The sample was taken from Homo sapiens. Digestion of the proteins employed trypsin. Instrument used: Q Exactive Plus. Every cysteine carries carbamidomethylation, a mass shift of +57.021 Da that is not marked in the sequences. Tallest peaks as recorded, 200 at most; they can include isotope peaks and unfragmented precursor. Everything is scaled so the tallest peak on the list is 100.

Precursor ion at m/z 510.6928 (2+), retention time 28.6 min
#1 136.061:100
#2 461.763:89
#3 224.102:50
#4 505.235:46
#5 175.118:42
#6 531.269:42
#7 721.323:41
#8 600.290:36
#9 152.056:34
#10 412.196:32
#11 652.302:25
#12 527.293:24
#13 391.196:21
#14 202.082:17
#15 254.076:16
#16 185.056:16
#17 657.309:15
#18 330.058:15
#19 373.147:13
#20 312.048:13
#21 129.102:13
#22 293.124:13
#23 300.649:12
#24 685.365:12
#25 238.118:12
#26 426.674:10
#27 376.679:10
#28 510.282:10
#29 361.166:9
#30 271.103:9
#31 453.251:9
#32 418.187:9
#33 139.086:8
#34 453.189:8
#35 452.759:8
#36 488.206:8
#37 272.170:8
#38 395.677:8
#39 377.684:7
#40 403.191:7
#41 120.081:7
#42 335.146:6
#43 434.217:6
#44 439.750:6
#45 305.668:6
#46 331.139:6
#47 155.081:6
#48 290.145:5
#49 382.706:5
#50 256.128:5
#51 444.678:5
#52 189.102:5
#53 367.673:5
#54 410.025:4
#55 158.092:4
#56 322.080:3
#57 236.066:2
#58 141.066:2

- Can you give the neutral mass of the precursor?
  Taking the proton mass 1.00728 off the m/z and then multiplying by 2 gives 1019.371 Da.

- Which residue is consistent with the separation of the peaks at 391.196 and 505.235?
  Taking the difference yields 114.039, in agreement with asparagine (N), residue mass 114.043.

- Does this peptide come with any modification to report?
  Yes, as follows: phosphorylation on S3.

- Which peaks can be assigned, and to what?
  y1 +R	175.118
y2 +D	290.145
y3 +T	391.196
y4 +N	505.235
y5 +F	652.302
b2 +SN	202.082
y1-NH3	158.092
y4-NH3	488.206
y6-H3PO4	721.323
y6-H3PO4 2+	361.166
y7-H3PO4 2+	418.187
b2-NH3	185.056
b3-H3PO4	271.103
Imm-F	120.081

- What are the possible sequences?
  SNS(ph)FNTDR (high, 99%)

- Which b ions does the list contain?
  b2.

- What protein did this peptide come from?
  Protein TASOR (TASOR, Q9UK61), residues 342 to 349.

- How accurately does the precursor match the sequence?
  Error +0.1 ppm vs. calculated m/z 510.6928.